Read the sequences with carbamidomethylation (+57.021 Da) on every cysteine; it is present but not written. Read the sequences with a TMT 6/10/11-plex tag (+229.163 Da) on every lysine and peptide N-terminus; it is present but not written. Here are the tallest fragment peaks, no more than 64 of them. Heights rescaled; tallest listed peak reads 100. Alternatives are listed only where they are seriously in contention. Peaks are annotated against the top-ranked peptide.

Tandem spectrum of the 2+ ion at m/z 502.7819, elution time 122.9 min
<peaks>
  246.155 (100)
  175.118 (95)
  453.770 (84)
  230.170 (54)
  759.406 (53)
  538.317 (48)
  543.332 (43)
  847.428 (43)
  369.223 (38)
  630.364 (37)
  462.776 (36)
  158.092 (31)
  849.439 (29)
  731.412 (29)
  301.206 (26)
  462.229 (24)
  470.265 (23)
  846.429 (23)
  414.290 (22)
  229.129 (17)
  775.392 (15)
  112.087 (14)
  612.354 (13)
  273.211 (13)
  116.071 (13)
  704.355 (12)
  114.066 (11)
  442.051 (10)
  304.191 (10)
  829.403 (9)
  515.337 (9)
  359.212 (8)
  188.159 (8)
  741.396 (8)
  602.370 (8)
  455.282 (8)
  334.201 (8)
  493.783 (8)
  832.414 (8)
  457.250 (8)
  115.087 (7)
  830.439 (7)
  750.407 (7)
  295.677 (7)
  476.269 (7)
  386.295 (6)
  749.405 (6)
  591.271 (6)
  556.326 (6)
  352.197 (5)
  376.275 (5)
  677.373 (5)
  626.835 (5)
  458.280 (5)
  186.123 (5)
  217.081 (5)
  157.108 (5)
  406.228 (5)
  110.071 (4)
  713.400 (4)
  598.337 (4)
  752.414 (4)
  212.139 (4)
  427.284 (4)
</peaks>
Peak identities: y1 at 175.118, y2 at 246.155, y4 at 462.229, y5 at 591.271, y6 at 704.355, b1 at 301.206, b2 at 414.290, b3 at 543.332, b4 at 630.364, b5 at 759.406, b6 at 830.439, y1-H2O at 157.108, y1-NH3 at 158.092, y2-NH3 at 229.129, b4-H2O at 612.354, b5-H2O at 741.396, a1 at 273.211, a2 at 386.295, a3 at 515.337, a4 at 602.370, a5 at 731.412, int(ES) at 217.081, immonium R-NH3 at 112.087, whole tag at 230.170
Rank 1: ALESEAR [confident]
Chemical formula: C39[13C]4H74N11[15N]O15; Calculated mass: 1003.5501 Da; Error: -0.9 ppm; Bonds covered: 6 of 6; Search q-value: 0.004; Protein: Flagellar associated protein (CHLRE_09g387689v5, A0A2K3DDV4); Measured neutral mass: 1003.549 Da; Order taken from the database: none

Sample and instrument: In terms of species, the sample is from Chlamydomonas reinhardtii. Conditions of this sample: method: TMT 6-plex, Q Exactive Plus. enzyme=trypsin. Fragment ions were generated by HCD.